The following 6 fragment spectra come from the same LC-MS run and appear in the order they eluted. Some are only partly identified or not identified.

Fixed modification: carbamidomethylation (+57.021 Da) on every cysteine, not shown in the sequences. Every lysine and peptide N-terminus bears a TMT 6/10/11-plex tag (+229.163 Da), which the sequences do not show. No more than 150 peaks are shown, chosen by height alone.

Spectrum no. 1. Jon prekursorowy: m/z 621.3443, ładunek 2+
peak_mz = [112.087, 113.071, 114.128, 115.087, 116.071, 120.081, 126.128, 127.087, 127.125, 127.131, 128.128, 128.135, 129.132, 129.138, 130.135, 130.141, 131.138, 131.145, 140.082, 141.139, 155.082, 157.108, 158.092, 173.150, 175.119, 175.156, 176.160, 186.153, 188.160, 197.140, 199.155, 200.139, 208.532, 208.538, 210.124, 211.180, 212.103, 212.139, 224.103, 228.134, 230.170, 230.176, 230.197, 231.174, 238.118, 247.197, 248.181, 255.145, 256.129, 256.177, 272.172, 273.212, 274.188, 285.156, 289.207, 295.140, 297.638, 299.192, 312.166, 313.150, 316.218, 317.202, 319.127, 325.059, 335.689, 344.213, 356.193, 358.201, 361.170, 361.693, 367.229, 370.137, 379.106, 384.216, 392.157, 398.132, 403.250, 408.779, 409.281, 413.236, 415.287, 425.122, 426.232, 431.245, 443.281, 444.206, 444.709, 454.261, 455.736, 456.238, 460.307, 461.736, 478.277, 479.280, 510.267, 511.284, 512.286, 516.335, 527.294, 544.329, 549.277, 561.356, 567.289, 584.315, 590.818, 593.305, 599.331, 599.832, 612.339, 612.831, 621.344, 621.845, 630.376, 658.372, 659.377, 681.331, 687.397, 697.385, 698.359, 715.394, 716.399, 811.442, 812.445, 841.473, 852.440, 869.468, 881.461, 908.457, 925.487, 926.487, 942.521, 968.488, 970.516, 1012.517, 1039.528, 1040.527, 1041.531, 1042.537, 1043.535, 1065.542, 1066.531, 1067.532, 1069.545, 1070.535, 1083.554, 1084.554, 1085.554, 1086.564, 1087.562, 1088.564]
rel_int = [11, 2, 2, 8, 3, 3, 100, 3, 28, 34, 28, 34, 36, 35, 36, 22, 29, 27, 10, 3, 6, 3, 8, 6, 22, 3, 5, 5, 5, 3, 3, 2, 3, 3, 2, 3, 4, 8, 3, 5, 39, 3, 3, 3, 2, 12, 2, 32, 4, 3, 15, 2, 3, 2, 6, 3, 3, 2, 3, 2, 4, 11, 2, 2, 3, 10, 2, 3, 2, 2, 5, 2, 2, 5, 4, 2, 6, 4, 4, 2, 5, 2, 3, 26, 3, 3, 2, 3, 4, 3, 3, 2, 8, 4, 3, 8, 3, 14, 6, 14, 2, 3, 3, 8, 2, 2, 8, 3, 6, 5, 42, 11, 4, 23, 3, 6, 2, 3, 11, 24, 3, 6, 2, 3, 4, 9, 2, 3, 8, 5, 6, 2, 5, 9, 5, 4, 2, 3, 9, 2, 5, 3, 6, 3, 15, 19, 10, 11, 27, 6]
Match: unidentified

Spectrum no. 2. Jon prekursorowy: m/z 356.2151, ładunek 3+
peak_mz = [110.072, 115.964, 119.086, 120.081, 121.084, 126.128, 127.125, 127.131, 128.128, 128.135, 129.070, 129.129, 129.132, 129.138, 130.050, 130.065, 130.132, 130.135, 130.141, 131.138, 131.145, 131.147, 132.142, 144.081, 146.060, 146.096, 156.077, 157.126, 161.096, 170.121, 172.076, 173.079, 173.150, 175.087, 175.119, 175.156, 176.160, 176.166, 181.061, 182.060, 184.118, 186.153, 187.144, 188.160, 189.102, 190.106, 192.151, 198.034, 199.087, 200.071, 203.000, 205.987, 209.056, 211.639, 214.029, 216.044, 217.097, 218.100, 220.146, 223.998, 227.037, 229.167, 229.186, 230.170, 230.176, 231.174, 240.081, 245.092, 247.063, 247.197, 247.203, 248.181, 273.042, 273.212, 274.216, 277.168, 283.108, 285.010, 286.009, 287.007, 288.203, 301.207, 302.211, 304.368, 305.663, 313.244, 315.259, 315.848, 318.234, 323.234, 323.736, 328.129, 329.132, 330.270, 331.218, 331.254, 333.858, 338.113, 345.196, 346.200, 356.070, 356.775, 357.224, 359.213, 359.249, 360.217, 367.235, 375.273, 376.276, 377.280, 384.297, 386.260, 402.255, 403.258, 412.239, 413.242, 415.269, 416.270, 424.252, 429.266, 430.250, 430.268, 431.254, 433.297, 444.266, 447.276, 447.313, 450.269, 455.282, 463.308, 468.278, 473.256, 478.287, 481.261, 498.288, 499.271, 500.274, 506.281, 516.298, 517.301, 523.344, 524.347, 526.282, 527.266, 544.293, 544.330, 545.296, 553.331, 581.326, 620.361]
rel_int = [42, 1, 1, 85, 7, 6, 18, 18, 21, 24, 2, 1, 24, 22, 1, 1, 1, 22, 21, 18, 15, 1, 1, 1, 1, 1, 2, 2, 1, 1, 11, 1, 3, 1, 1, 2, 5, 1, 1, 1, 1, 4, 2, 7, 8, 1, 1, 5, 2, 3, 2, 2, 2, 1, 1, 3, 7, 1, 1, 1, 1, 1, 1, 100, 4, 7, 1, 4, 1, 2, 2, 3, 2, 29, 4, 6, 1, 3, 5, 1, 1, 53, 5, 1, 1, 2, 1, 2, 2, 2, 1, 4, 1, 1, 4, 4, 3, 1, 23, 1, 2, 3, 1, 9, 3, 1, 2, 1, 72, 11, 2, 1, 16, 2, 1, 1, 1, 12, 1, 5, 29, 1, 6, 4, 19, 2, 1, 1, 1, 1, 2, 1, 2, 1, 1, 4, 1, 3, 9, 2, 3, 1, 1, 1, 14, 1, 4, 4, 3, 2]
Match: no confident match

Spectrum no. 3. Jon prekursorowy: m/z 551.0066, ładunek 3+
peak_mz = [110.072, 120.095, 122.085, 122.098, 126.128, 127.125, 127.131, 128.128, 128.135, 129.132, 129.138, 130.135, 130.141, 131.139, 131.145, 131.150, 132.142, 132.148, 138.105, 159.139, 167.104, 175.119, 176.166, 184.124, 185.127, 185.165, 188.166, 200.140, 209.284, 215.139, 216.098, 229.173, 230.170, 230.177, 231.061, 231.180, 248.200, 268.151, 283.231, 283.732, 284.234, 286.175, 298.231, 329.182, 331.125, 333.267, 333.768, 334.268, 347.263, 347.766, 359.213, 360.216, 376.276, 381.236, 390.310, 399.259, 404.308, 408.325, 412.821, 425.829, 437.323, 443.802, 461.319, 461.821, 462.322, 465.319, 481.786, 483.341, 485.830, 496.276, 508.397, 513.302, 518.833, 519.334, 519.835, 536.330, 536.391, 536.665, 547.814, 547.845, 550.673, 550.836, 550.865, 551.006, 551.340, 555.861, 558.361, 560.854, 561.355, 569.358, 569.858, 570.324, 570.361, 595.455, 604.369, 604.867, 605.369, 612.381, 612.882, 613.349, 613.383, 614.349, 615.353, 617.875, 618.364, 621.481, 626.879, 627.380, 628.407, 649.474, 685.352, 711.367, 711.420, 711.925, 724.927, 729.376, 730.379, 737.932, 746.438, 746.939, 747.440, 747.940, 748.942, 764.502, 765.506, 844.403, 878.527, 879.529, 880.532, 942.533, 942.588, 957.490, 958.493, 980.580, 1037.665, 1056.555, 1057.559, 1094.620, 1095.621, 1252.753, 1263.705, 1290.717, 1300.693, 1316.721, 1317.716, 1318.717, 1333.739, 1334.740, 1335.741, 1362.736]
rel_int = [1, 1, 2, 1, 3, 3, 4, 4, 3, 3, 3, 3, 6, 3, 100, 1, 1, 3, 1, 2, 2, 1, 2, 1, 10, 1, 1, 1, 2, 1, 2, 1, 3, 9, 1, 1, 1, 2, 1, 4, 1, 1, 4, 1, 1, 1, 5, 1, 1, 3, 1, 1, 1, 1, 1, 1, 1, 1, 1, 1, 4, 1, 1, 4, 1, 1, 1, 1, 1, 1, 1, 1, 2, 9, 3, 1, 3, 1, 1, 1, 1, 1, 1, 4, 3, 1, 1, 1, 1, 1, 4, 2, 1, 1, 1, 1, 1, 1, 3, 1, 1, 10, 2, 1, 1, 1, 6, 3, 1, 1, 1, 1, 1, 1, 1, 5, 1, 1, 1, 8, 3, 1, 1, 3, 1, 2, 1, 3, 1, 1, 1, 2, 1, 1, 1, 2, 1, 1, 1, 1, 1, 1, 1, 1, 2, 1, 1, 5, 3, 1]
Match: no confident match

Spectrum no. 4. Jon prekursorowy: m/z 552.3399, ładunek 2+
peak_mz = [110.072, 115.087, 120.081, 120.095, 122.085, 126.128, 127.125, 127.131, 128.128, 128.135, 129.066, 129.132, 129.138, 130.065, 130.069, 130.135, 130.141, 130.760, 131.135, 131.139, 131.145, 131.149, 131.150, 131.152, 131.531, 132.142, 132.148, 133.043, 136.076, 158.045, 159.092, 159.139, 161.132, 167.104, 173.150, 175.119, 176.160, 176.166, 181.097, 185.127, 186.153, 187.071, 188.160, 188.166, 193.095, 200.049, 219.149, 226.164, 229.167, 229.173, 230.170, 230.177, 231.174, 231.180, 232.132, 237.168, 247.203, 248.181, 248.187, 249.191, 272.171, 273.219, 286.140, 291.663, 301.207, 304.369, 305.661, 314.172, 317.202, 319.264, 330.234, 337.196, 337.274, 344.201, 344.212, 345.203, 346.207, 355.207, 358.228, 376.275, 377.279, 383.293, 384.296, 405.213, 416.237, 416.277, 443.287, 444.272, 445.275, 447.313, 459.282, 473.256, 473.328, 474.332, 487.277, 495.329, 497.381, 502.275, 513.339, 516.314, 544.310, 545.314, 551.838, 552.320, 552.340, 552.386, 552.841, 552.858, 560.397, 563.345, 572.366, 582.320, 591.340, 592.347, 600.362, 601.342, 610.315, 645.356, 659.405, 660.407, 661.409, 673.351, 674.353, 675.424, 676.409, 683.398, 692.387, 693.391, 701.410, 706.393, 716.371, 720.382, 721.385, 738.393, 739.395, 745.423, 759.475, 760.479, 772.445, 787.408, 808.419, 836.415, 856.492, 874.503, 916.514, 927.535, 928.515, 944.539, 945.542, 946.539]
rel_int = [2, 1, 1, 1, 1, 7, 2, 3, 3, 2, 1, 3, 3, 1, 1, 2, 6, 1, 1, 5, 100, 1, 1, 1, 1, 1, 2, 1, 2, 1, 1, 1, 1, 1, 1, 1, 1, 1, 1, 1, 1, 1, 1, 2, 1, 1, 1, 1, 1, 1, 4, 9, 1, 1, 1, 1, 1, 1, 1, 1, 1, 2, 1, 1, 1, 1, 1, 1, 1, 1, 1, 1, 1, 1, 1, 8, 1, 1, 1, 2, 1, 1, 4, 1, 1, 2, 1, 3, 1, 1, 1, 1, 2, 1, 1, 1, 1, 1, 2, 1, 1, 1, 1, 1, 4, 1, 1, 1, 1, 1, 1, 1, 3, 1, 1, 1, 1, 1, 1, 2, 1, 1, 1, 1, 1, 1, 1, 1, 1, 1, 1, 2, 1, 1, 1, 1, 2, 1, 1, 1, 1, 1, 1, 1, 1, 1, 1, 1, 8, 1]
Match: no peptide assigned

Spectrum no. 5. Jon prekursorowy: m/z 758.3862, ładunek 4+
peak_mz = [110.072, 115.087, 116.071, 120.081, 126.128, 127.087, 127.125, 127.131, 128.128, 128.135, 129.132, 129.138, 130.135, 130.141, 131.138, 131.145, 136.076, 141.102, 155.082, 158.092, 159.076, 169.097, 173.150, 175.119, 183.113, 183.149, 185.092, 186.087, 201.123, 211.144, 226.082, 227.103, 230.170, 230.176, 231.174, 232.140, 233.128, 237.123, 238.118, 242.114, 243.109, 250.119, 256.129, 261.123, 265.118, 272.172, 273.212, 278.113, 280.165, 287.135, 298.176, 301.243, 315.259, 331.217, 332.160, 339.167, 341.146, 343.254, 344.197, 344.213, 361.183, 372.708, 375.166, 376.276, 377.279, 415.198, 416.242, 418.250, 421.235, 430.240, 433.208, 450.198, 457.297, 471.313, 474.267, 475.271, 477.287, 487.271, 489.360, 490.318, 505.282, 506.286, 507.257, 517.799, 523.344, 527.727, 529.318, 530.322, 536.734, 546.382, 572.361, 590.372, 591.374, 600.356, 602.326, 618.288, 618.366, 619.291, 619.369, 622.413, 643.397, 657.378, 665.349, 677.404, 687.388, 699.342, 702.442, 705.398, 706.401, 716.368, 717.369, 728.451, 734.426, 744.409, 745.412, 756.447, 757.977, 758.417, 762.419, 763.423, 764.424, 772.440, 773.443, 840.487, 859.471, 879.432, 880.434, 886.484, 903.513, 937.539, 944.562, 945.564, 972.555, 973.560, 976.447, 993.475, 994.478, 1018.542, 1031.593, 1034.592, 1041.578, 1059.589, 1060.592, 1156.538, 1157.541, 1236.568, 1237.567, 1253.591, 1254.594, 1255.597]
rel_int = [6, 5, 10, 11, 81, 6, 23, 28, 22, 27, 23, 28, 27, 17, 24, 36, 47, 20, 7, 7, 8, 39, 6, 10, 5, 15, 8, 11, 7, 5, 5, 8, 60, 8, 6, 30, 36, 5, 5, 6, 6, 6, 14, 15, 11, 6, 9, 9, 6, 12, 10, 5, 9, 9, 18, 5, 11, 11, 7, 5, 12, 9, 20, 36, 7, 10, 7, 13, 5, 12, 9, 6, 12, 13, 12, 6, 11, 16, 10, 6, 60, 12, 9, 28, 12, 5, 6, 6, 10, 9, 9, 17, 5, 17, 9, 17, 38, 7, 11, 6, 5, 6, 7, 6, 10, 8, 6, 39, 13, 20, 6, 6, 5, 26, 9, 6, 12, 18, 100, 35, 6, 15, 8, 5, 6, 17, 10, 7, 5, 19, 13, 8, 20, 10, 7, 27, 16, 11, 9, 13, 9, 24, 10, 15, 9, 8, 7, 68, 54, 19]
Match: not identified

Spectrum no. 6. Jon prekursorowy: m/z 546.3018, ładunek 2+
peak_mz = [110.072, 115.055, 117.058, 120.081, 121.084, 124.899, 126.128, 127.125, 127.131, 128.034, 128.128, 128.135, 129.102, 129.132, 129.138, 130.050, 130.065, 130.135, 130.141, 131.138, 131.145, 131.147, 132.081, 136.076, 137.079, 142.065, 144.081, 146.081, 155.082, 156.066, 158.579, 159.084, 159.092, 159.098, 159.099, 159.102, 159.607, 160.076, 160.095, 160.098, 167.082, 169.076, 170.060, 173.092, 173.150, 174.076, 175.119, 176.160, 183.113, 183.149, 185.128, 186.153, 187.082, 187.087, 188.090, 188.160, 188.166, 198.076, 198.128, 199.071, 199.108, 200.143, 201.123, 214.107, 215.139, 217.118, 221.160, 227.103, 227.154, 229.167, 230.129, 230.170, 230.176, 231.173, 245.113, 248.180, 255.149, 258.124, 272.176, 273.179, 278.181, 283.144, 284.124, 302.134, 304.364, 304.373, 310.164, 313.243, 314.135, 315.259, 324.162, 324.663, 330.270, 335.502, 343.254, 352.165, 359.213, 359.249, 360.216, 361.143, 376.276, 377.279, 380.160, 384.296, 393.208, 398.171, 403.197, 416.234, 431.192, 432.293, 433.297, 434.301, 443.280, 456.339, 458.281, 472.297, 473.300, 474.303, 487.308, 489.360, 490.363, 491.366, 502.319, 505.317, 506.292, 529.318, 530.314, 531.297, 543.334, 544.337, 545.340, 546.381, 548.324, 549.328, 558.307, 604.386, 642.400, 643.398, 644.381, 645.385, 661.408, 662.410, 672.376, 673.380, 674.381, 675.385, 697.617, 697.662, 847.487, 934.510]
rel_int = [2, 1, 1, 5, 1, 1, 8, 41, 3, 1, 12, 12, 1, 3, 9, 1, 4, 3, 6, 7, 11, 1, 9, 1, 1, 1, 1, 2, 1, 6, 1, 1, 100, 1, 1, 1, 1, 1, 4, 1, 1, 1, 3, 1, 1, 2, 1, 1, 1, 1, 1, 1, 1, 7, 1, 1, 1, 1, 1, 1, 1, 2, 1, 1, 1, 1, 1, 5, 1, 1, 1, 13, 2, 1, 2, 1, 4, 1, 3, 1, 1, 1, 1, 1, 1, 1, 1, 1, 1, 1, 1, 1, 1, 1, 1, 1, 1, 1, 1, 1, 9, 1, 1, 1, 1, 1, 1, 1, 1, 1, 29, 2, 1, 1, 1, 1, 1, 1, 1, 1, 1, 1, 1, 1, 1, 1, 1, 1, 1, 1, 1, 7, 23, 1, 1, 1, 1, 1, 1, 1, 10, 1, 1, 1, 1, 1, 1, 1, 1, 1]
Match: unidentified

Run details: Origin (species): Homo sapiens. Recorded for this sample: run type: fraction series; material: cells; fraction: 4. The enzyme used for digestion was trypsin. The spectra come from Q Exactive HF, and fragmentation was by HCD.